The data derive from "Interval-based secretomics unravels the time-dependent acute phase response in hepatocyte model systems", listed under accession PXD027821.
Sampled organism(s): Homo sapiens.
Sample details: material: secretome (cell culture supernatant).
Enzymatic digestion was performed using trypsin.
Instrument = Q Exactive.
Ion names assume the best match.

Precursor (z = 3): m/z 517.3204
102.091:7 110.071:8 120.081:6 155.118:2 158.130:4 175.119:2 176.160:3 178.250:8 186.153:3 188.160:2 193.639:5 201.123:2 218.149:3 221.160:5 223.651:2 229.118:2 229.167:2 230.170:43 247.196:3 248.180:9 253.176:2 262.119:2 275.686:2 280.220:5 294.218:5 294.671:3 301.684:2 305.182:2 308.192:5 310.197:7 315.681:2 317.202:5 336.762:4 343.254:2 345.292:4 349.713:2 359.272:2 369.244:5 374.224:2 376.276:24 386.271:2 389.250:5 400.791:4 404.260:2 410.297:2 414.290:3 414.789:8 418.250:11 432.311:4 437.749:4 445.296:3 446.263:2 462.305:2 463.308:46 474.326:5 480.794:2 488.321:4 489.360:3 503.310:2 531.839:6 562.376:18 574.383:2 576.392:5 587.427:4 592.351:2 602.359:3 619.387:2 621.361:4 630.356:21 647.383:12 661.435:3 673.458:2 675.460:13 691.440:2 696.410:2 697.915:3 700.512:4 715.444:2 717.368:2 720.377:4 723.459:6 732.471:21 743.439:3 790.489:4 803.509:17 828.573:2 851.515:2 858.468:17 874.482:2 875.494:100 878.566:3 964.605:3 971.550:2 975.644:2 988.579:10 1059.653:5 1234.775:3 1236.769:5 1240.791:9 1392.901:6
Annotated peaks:
m/z 376.276: y1 +K[TMT6plex]
m/z 463.308: y2 +S
m/z 562.376: y3 +V
m/z 675.460: y4 +L
m/z 790.489: y5 +D
m/z 386.271: b1 +[TMT6plex]-R
m/z 193.639: b1^2+
m/z 647.383: b3 +FN
m/z 875.494: b5 +ID
m/z 988.579: b6 +L
m/z 445.296: y2-18
m/z 630.356: b3-17
m/z 315.681: b3-17^2+
m/z 743.439: b4-17
m/z 858.468: b5-17
m/z 971.550: b6-17
m/z 619.387: a3
m/z 201.123: int ID-28
m/z 229.118: int ID
m/z 262.119: int FN
m/z 120.081: imm(F)
m/z 230.170: cleaved tag
Top candidate: [TMT6plex]-RFNIDLVSK[TMT6plex] (confidence 99%)
Modified residues: a TMT 6/10/11-plex tag on the N-terminus and a TMT 6/10/11-plex tag on K9 | Molecular formula: C65[13C]8H122N16[15N]2O18 | Theoretical neutral mass: 1548.9394 Da | Intensity explained: 51% | Residues the ladder does not order: F2-N3